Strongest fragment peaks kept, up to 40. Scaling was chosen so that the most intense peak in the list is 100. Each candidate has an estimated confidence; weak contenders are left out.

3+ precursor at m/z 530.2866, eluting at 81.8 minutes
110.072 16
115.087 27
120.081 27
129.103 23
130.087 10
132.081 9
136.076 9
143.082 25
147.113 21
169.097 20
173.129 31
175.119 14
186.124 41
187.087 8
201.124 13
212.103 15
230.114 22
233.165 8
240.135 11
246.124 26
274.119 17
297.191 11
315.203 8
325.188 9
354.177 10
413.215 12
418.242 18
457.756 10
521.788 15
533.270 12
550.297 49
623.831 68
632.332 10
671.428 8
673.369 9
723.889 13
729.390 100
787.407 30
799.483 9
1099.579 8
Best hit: AASIFGGAK[Carbamidomethyl]PVDTAAR
Posterior probability: 0.90
Mods: carbamidomethylation on K9
Chemical formula: C69H113N21O22
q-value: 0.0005
Peaks accounted for: 115.09 is a2 | 120.08 is F immonium | 143.08 is b2 | 173.13 is internal SI-28 | 175.12 is y1 | 201.12 is internal SI | 212.10 is b3-18 | 230.11 is b3 | 325.19 is b4-18 | 418.24 is y4 | 457.76 is y8(2+) | 521.79 is y10(2+) | 533.27 is y5 | 550.30 is y11(2+) | 623.83 is y12(2+) | 632.33 is y6 | 723.89 is y14(2+) | 729.39 is y7 | 1099.58 is y11

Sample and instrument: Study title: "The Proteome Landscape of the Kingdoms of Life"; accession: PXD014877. The sample: organism: Gallus gallus; fraction: high-pH fraction 7. Digested with trypsin. Instrument: Q Exactive, HCD.